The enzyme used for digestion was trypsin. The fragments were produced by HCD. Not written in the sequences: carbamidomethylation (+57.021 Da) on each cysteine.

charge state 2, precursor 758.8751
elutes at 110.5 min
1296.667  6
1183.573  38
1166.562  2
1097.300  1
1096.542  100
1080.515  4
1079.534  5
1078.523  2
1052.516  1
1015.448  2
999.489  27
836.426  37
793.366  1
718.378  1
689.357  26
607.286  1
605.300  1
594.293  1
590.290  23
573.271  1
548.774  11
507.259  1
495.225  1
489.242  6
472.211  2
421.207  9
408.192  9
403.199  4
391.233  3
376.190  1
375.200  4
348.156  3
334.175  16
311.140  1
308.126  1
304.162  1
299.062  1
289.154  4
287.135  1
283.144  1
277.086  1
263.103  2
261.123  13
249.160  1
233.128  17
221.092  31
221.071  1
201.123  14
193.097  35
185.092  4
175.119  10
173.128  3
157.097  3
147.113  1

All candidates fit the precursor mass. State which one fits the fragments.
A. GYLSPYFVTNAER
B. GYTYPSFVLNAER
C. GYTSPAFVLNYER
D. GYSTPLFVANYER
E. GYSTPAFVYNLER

It is A, GYLSPYFVTNAER. Matched ions (b and y): 15 for A, 6 for B, 4 for C, 6 for D and 5 for E.

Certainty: 99%
Fragment annotation: 157.097 (int SP-28) | 173.128 (int LS-28) | 175.119 (y(1)) | 185.092 (int SP) | 193.097 (a(2)) | 201.123 (int LS) | 221.092 (b(2)) | 233.128 (int PY-28) | 261.123 (int PY) | 283.144 (int YF-28) | 287.135 (y(2)-17) | 304.162 (y(2)) | 311.140 (int YF) | 334.175 (b(3)) | 348.156 (int SPY) | 375.200 (y(3)) | 403.199 (b(4)-18) | 408.192 (int PYF) | 421.207 (b(4)) | 472.211 (y(4)-17) | 489.242 (y(4)) | 495.225 (int SPYF) | 507.259 (int PYFV) | 548.774 (y(9)^2) | 590.290 (y(5)) | 689.357 (y(6)) | 836.426 (y(7)) | 999.489 (y(8)) | 1078.523 (y(9)-18) | 1096.542 (y(9)) | 1183.573 (y(10)) | 1296.667 (y(11))